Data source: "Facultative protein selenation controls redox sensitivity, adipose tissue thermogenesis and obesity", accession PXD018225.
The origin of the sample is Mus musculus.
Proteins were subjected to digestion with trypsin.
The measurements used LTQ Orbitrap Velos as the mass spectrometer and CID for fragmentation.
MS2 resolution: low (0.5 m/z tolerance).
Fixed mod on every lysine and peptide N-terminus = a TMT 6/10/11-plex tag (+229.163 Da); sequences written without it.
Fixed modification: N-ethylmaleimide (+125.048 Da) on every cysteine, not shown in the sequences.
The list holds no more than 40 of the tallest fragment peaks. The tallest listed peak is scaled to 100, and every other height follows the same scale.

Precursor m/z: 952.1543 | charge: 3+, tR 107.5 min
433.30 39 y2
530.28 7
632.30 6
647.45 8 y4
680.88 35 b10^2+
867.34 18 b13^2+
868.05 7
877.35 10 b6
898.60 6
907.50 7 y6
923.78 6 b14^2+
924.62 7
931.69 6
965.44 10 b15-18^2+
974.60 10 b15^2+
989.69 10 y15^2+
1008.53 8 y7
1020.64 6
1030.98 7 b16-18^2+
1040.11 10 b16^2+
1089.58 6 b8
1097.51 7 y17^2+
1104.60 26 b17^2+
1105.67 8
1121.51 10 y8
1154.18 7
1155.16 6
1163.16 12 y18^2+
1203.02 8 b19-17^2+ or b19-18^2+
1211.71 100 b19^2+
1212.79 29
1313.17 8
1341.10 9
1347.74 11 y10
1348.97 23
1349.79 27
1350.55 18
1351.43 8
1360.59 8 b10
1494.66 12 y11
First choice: GNEMSEVLRDFPELTMEVDGK
Est. probability: 99%
Mods: only the fixed ones | Molecular formula: C117[13C]8H202N28[15N]2O41S2 | Intensity explained: 67% | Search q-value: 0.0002 | Taxon: Mus musculus | Order not fixed by the main ion series: G1-E3, S5-E6, V7-L8, R9-D10, P12-E13, V18-D19, G20-K21